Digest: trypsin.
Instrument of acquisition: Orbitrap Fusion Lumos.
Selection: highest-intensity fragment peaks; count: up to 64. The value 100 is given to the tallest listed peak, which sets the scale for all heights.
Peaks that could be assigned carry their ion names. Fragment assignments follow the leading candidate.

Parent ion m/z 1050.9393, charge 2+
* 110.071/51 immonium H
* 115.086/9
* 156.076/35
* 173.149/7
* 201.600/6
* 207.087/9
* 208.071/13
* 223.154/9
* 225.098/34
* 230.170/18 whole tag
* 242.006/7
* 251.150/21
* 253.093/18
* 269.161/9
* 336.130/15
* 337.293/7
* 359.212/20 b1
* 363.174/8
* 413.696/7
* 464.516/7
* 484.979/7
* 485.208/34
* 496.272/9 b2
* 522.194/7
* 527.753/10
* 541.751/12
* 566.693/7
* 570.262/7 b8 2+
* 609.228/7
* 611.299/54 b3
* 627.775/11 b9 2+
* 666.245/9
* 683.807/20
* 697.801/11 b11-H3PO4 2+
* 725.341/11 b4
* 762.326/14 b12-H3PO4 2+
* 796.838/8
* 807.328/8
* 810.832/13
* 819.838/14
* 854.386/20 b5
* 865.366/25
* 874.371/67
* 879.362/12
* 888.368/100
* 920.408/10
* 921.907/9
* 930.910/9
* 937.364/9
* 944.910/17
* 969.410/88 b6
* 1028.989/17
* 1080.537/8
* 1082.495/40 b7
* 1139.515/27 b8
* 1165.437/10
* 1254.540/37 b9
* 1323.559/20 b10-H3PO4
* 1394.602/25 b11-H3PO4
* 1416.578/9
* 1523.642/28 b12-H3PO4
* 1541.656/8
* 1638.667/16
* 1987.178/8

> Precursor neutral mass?
First m/z − 1.00728, then × 2: 2099.864 Da.

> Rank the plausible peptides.
[TMT6plex]-EHDNEDLGDS[Phospho]AENHLP, 99%